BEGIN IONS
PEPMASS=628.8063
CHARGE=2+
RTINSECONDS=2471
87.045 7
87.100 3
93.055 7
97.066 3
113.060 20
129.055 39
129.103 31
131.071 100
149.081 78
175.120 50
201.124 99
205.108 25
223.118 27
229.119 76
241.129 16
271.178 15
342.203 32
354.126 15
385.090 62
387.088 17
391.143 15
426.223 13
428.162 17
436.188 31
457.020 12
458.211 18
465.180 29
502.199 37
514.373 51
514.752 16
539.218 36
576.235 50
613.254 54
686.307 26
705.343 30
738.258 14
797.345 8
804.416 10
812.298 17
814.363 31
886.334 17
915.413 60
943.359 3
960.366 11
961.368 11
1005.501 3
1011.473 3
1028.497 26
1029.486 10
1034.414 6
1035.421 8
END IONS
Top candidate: DILTQEMHNR (99%)
Modifications: none
Monoisotopic mass: 1255.5979 Da
Share of listed intensity explained: 33%
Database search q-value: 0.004
Organism: Plasmodium falciparum
Specificity: one end was not made by the enzyme
Fragment assignments:
* 201.12 = a2
* 229.12 = b2
* 915.41 = y7
* 175.12 = y1
* 342.20 = b3
* 814.36 = y6
* 686.31 = y5
* 1028.50 = y8
* 458.21 = y7²⁺
* 514.75 = y8²⁺
* 426.22 = y3
* 797.35 = y6-NH3
* 1011.47 = y8-NH3

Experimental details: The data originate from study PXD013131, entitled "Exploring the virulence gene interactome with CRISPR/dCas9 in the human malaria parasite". The sample was obtained from Plasmodium falciparum 3D7. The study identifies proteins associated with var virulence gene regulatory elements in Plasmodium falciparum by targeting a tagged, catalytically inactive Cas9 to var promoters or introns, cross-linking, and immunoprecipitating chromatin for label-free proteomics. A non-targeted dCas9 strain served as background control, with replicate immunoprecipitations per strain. Sample details: strain: 3D7. For digestion, trypsin was used. Spectra were recorded on Q Exactive HF-X using HCD fragmentation.